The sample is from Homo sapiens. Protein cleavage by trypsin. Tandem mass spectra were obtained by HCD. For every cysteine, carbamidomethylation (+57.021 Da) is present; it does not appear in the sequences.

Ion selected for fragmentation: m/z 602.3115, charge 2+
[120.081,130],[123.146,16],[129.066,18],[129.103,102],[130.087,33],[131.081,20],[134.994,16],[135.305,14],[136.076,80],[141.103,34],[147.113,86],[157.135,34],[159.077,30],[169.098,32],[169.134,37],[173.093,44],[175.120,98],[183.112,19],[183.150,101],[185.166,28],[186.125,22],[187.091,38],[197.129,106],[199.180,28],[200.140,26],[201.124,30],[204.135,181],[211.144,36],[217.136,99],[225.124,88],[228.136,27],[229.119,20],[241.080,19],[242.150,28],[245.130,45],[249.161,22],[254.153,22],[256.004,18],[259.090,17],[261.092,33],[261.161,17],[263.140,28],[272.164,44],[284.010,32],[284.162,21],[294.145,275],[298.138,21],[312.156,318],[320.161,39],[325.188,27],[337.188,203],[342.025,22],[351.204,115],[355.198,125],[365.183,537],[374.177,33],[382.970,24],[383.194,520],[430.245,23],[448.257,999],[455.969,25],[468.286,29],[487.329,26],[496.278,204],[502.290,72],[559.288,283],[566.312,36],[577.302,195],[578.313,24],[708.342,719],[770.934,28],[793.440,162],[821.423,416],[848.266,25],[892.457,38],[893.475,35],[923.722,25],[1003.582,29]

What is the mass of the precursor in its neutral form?
Taking the proton mass 1.00728 off the m/z and then multiplying by 2 gives 1202.608 Da.

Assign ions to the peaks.
| m/z | ion |
|---|---|
| 147.113 | y1+ +K |
| 204.135 | y2+ +G |
| 351.204 | y3+ +F |
| 448.257 | y4+ +P |
| 577.302 | y5+ +E |
| 708.342 | y6+ +M |
| 821.423 | y7+ +L |
| 892.457 | y8+ +A |
| 225.124 | b2+ +(pyro)-QI |
| 312.156 | b3+ +S |
| 383.194 | b4+ +A |
| 496.278 | b5+ +L |
| 129.103 | y1-H2O+ |
| 130.087 | y1-NH3+ |
| 186.125 | y2-H2O+ |
| 430.245 | y4-H2O+ |
| 559.288 | y5-H2O+ |
| 294.145 | b3-H2O+ |
| 365.183 | b4-H2O+ |
| 197.129 | a2+ |
| 284.162 | a3+ |
| 355.198 | a4+ |
| 468.286 | a5+ |
| 131.081 | int. SA-CO |
| 159.077 | int. SA |
| 183.112 | int. IS-H2O |
| 201.124 | int. IS |
| 217.136 | int. LM-CO |
| 245.130 | int. LM |
| 261.092 | int. ME |
| 374.177 | int. LME |
| 120.081 | imm. F |

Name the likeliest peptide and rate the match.
(pyro)-QISALMEPFGK
Confidence: 99%

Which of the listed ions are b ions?
b2, b3, b4 and b5.